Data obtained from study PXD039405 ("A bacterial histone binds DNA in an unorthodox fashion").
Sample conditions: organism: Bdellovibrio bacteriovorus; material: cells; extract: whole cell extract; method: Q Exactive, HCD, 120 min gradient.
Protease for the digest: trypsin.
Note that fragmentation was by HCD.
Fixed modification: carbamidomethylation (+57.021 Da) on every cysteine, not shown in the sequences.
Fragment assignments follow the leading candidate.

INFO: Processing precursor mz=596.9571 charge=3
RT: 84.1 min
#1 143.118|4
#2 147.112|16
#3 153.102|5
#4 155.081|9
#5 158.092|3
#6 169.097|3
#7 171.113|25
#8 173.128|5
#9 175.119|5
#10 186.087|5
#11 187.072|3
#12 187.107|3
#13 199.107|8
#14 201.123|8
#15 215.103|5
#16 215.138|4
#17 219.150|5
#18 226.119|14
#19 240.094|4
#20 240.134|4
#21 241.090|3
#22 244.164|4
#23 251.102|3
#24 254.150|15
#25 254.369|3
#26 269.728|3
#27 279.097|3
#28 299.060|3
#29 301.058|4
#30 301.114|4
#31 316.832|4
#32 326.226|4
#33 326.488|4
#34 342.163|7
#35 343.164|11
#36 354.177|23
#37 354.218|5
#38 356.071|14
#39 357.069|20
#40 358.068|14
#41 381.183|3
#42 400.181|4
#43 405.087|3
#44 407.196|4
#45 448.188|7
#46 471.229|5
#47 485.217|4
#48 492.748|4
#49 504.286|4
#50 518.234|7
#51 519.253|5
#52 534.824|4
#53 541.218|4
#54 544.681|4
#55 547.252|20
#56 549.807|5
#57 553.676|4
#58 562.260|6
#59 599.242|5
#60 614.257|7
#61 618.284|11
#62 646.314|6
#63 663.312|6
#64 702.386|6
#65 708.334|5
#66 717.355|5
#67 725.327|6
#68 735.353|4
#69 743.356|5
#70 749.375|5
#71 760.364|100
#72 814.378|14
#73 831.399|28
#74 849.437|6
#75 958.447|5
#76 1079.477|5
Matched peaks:
- y_1, 147.112
- y_3, 407.196
- y_5, 663.312
- y_6, 760.364
- b_2, 215.103
- b_4, 400.181
- b_5, 547.252
- b_6, 646.314
- b_7, 717.355
- b_8, 831.399
- b_8-NH3, 814.378
- a_2, 187.107
- a_5, 519.253
- internal DGQ, 301.114
- internal PQQ, 354.177
- internal PQQM, 485.217
- internal PQQME, 614.257
First choice: VDGQFVANPTPQQMEK, probability 99%
Modified residues: none | Chemical formula: C77H121N21O26S | Calculated monoisotopic mass: 1787.8512 Da | Mass error: -1.0 ppm | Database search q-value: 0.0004 | Observed mass: 1787.849 Da